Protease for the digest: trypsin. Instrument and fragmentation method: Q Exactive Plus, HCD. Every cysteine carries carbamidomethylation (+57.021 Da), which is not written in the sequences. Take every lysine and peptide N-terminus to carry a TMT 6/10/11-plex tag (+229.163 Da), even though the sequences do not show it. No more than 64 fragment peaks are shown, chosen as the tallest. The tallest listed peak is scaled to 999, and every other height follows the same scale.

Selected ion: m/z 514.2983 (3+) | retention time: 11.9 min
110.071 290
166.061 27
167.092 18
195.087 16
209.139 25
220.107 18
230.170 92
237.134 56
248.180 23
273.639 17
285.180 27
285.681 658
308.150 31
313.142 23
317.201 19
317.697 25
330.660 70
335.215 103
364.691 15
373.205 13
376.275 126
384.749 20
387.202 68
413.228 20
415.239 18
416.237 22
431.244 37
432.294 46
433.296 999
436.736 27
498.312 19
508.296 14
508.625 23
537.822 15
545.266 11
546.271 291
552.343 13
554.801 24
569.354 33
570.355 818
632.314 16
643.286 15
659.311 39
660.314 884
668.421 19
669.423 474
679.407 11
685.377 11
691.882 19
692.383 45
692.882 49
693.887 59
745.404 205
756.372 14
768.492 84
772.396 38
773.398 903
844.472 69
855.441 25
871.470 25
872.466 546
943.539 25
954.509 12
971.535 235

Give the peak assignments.
376.275 = y1 +K, 433.296 = y2 +G, 570.355 = y3 +H, 285.681 = y3^2, 669.423 = y4 +V, 335.215 = y4^2, 768.492 = y5 +V, 384.749 = y5^2, 498.312 = y7^2 +NL, 317.201 = b1 +S, 431.244 = b2 +N, 546.271 = b3 +D, 660.314 = b4 +N, 773.398 = b5 +L, 872.466 = b6 +V, 971.535 = b7 +V, 554.801 = b8^2 +H, 552.343 = y3-18, 643.286 = b4-17, 756.372 = b5-17, 855.441 = b6-17, 954.509 = b7-17, 745.404 = a5, 844.472 = a6, 943.539 = a7, 508.296 = p-18^3, 508.625 = p-17^3, 167.092 = int HG-28, 195.087 = int HG, 209.139 = int VH-28, 237.134 = int VH, 110.071 = imm H, 230.170 = tag ion

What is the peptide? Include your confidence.
  SNDNLVVHGK (very strong)

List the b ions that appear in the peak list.
b1, b2, b3, b4, b5, b6, b7 and b8.

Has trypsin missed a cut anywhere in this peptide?
None present.

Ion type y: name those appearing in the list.
y1, y2, y3, y4, y5 and y7.

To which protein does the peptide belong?
E3 ubiquitin-protein ligase RSP5 (RSP5, G0S9J5, Chaetomium thermophilum), residues 123 to 132.